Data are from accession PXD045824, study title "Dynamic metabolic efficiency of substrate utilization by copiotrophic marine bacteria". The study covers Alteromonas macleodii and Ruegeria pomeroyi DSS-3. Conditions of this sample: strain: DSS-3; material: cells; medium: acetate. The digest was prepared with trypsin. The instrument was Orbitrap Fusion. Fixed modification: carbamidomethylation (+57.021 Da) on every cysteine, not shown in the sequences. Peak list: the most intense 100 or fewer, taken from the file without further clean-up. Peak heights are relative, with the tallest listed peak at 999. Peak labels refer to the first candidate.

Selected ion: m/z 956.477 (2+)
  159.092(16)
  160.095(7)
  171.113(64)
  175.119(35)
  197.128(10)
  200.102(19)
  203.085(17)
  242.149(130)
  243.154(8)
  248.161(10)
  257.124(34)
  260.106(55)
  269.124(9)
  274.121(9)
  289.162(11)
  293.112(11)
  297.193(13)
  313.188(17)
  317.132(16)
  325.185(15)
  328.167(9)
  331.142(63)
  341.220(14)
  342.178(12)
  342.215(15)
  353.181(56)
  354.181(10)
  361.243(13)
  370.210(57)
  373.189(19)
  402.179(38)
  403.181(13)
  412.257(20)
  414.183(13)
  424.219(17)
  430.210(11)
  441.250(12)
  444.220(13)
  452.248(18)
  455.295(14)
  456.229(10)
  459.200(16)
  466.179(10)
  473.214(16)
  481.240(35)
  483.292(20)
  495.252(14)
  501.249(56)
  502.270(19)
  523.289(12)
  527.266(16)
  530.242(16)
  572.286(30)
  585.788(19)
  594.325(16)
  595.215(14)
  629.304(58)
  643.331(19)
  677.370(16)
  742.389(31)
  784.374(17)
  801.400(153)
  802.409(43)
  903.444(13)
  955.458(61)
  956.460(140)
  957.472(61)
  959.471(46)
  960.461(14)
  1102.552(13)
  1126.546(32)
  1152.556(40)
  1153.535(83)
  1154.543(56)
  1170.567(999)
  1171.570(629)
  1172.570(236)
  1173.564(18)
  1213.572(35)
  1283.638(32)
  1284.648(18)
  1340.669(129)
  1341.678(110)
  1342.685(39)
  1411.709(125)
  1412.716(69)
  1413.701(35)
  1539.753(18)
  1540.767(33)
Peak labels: 171.11 b2 | 175.12 y1 | 200.10 internal-QA | 203.09 internal-AM | 242.15 b3 | 243.15 b3 isotope | 257.12 internal-QAG | 260.11 internal-MQ | 269.12 internal-PNG | 274.12 internal-AAM | 289.16 y2 | 325.19 internal-IPN | 331.14 internal-AMQ | 370.21 internal-QAGI | 373.19 b4 | 402.18 internal-AAMQ | 403.18 internal-AAMQ isotope | 414.18 internal-PAMN | 459.20 internal-MNVN | 501.25 b5 | 502.27 y4 | 572.29 b6 | 585.79 y11++ | 629.30 b7 | 742.39 b8 | 784.37 y7-NH3 | 801.40 y7 | 802.41 y7 isotope | 959.47 y9 | 1152.56 y11-H2O | 1153.54 y11-NH3 | 1154.54 y11-NH3 isotope | 1170.57 y11 | 1171.57 y11 isotope | 1172.57 y11 2nd isotope | 1173.56 y11 3rd isotope | 1283.64 y12 | 1284.65 y12 isotope | 1340.67 y13 | 1341.68 y13 isotope | 1342.69 y13 2nd isotope | 1411.71 y14 | 1412.72 y14 isotope | 1539.75 y15
Leading candidate: VAAMQAGIPNGTPAMNVNR
How sure: confident
Formula: C79H134N26O25S2 | Monoisotopic mass: 1910.9455 Da | Intensity explained: 79% | Bond coverage: 12 of 18 | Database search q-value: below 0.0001 | Taxon: Ruegeria pomeroyi | Precursor neutral mass: 1910.939 Da | Residues the ladder does not order: V1-A2, P9-N10, G11-T12, P13-M15, N16-V17